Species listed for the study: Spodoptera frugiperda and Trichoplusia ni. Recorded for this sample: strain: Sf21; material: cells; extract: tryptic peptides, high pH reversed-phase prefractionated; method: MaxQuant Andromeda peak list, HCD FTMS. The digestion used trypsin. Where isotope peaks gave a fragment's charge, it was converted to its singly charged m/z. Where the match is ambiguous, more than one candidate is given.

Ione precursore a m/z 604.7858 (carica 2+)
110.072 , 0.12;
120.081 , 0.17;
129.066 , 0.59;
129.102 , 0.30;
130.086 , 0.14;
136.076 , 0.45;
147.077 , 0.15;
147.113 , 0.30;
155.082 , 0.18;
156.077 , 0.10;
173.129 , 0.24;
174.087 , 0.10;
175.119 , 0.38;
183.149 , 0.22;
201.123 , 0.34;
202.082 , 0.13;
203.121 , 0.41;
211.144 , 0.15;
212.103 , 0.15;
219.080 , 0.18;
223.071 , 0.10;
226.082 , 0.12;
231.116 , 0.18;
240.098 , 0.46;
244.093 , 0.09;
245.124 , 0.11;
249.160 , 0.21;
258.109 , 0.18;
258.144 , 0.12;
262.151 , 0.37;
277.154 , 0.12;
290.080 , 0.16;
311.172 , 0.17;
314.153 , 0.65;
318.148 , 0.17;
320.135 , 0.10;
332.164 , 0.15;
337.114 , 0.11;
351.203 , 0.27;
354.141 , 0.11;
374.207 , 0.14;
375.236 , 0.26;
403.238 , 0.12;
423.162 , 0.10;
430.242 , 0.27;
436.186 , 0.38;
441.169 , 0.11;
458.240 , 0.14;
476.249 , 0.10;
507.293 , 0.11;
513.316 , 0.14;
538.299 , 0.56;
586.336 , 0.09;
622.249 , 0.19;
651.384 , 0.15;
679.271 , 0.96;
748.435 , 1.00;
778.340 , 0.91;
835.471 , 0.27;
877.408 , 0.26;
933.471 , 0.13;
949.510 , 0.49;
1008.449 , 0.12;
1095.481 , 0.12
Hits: {"LSMVVGGEC[+57.0215]EK": 0.99}
Modifications: carbamidomethylation on C9
Formula: C49H85N13O18S2
Monoisotopic mass: 1207.5577 Da
Bonds covered: 8 of 10
Protein match: phosphatidylinositol-3,5-bisphosphate 3-phosphatase (LOC118274483, A0A2H1V9A1)
Protein positions: 675-685
Identified fragments: y1 147.113; y3 436.186; y5 622.249; y6 679.271; y7 778.340; y8 877.408; y9 1008.449; y10 1095.481; b2 201.123; b3 332.164; y1-18 129.102; y1-17 130.086; y2-18 258.144; b3-18 314.153; a2 173.129; int GGE-18 226.082; int GGE 244.093; int SMV 318.148